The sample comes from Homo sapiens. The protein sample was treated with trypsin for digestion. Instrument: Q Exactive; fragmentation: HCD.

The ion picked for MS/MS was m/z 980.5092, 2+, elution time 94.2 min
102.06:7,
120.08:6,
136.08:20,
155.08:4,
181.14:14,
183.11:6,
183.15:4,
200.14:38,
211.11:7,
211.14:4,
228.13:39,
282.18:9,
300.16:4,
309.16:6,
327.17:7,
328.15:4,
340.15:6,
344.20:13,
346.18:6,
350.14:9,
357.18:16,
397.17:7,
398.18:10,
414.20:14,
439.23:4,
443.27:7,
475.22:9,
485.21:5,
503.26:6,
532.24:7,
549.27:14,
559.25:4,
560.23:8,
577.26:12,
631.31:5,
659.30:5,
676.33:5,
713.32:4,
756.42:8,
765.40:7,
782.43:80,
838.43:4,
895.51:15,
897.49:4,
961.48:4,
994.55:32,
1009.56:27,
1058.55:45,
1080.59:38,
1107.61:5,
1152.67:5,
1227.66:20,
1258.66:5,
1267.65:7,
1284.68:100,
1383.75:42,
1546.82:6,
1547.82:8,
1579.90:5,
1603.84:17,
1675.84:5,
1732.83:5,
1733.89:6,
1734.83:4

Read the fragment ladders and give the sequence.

The precursor is at m/z 980.5092, its charge is 2+, and its neutral mass is 1959.004 Da.

y fragments, read from the C-terminus, starting with one water and one proton (19.018):
y1 181.14: +162.12 = R(+6.02)
y2 344.20: +163.06 = Y
y3 443.27: +99.07 = V
y 782.43: +339.16 = residues left unassigned
y 895.51: +113.08 = L/I
y 1009.56: +114.05 = N
y 1080.59: +71.03 = A
y 1227.66: +147.07 = F
y 1284.68: +57.02 = G
y 1383.75: +99.07 = V
y 1546.82: +163.07 = Y
y 1603.84: +57.02 = G
Delta (MH+ - last y): 356.17 = residues left unassigned

Take a proton (1.007) as the start and read the b series from the N-terminus:
b2 228.13: +227.12 = perhaps A + R, or L/I + N, or Q + V (order unknown)
b3 357.18: +129.05 = E
b4 414.20: +57.02 = G
b5 577.26: +163.06 = Y
b6 676.33: +99.07 = V

These steps get as far as <gap 227.12>EGYVGFANL<gap 339.16>VYR[Label:13C(6)], leaving the gaps open. Any L could be I.

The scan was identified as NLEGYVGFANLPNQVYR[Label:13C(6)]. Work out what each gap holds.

227.12 = NL (calculated 227.127)
339.16 = PNQ (calculated 339.154)
Its calculated mass is 1958.995 Da, and the precursor gives 1959.004.

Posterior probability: 0.99
Assignments: 102.06 = Imm-E; 120.08 = Imm-F; 136.08 = Imm-Y; 181.14 = y1; 183.15 = int LP-CO; 200.14 = a2; 211.11 = b2-NH3; 211.14 = int LP; 228.13 = b2; 300.16 = int LEG; 340.15 = b3-NH3; 344.20 = y2; 350.14 = int EGY; 357.18 = b3; 397.17 = b4-NH3; 414.20 = b4; 439.23 = int NLPN; 443.27 = y3; 549.27 = a5; 559.25 = b5-H2O; 560.23 = b5-NH3; 577.26 = b5; 659.30 = b6-NH3; 676.33 = b6; 765.40 = y6-NH3; 782.43 = y6; 895.51 = y7; 1009.56 = y8; 1080.59 = y9; 1227.66 = y10; 1267.65 = y11-NH3; 1284.68 = y11; 1383.75 = y12; 1546.82 = y13; 1547.82 = y13 13C; 1603.84 = y14